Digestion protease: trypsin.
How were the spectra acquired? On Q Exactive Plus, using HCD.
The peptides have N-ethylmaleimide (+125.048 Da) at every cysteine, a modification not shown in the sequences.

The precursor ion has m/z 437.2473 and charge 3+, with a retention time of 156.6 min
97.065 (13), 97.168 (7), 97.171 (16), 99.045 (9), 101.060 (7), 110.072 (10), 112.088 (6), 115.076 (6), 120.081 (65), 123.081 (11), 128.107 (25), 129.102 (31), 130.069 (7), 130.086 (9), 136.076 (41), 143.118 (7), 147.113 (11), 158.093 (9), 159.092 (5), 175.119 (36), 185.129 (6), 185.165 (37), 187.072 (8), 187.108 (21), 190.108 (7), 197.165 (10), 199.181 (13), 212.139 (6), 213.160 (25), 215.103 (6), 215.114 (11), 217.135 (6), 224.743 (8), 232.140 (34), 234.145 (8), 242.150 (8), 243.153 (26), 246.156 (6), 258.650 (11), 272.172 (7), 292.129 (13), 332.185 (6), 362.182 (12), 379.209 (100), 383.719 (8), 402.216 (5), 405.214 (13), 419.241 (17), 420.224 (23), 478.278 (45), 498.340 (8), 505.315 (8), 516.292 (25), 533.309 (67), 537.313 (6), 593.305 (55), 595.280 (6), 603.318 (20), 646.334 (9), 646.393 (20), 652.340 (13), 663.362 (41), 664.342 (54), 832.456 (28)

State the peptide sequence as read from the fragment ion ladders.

The precursor m/z of 437.2473 at charge 3+ translates to a neutral mass of 1308.720 Da.

y ions read from the C-terminal end; the starting point is water plus a proton (19.018):
y1 175.119: +156.101 = R
y2 232.140: +57.021 = G
y3 379.209: +147.069 = F
y4 478.278: +99.069 = V
y5 593.305: +115.027 = D
y6 664.342: +71.037 = A
Intact peptide (MH+) less the final y ion: 645.39 = a gap (residues unknown)

Reading from the N-terminal end, the b series starts at a proton (1.007):
b ion 420.224: +419.217 = a gap (residues unknown)
b ion 533.309: +113.085 = L/I
b ion 646.393: +113.084 = L/I
b ion 832.456: +186.063 = tentatively W, or A + D, or E + G, order unknown

The steps fix [419.217 Da]LLADVFGR, where a mass stands for residues that they leave open. Mass does not tell L from I, so L stands for either.

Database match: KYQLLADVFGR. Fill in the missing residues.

419.217: KYQ, 419.217 by calculation
Peptide mass: 1308.719 Da (calculated).

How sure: 0.99
Peak labels: 175.12 y1 +R, 232.14 y2 +G, 379.21 y3 +F, 190.11 y3++, 478.28 y4 +V, 593.31 y5 +D, 664.34 y6 +A, 420.22 b3 +KYQ, 533.31 b4 +L, 646.39 b5 +L, 832.46 b7 +AD, 158.09 y1-NH3, 215.11 y2-NH3, 362.18 y3-NH3, 646.33 y6-H2O, 402.22 b3-H2O, 505.32 a4, 185.13 internal LA, 187.07 internal AD, 187.11 internal DV-CO, 215.10 internal DV, 242.15 internal QL, 292.13 internal YQ, 405.21 internal YQL, 112.09 imm(R-NH3), 120.08 imm(F), 136.08 imm(Y)